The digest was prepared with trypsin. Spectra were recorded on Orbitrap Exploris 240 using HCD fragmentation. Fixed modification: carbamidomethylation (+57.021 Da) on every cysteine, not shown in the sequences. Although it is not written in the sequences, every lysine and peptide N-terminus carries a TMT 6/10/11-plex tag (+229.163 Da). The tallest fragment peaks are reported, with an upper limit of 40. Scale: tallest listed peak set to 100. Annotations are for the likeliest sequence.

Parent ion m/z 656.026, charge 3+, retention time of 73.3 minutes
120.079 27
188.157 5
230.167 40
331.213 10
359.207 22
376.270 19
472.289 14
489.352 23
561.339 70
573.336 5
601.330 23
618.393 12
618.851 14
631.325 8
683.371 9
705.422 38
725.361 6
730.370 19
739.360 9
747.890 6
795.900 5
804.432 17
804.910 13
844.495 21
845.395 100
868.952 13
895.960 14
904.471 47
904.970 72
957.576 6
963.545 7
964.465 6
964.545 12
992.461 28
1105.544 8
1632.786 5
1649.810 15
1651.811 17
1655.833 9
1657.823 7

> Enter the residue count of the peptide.
Length: 12 residues.

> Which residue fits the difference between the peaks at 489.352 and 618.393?
Gap 129.041: glutamate (E), residue mass 129.043.

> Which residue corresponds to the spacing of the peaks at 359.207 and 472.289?
Between the peaks lies a gap of 113.082, matching leucine or isoleucine (L/I), for which the residue mass is 113.084.

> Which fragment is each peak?
y1 at 376.270, y2 at 489.352, y3 at 618.393, y4 at 705.422, y7 2+ at 561.339, y8 2+ at 618.851, y9 2+ at 683.371, y10 2+ at 747.890, y11 2+ at 804.432, b1 at 359.207, b2 at 472.289, b3 at 601.330, b4 at 730.370, b5 at 845.395, b6 at 992.461, b7 at 1105.544, b8 2+ at 631.325, b10 2+ at 739.360, b11 2+ at 795.900, y5-NH3 at 844.495, y6-NH3 at 957.576, a1 at 331.213, a3 at 573.336, a6 at 964.465, imm(F) at 120.079, tag ion at 230.167

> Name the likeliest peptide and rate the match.
ELEEDFIRSELK (99%)

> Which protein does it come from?
Coactosin-like protein (Cotl1, Q9CQI6), residues 119 to 130.

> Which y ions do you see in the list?
y1, y2, y3, y4, y7, y8, y9, y10 and y11.